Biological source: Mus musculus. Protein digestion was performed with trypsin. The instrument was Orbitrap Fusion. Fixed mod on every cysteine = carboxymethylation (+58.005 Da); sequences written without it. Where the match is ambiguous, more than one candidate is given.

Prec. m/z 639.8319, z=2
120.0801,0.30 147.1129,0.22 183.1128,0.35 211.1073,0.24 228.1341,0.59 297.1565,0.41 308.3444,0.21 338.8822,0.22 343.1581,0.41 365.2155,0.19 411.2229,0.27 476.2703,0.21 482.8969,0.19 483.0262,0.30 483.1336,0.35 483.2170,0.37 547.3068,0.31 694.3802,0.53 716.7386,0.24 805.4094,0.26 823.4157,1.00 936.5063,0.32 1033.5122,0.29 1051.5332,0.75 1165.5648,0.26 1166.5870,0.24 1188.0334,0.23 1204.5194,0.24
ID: LNS(fo)IEFADTIK
Confidence: 0.90
Mods: formylation on S3
Monoisotopic mass: 1277.6503 Da
Intensity explained: 60%
Bonds covered: 8 of 10
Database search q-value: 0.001
Source protein: Transferrin receptor protein 1 (Tfrc, Q62351)
Taxon: Mus musculus
Observed mass: 1277.649 Da
Marked peaks: 120.08 (immonium F) | 147.11 (y1) | 211.11 (b2-NH3) | 228.13 (b2) | 343.16 (b3) | 476.27 (y4) | 547.31 (y5) | 694.38 (y6) | 805.41 (y7-H2O) | 823.42 (y7) | 936.51 (y8) | 1033.51 (y9-H2O) | 1051.53 (y9) | 1165.56 (y10)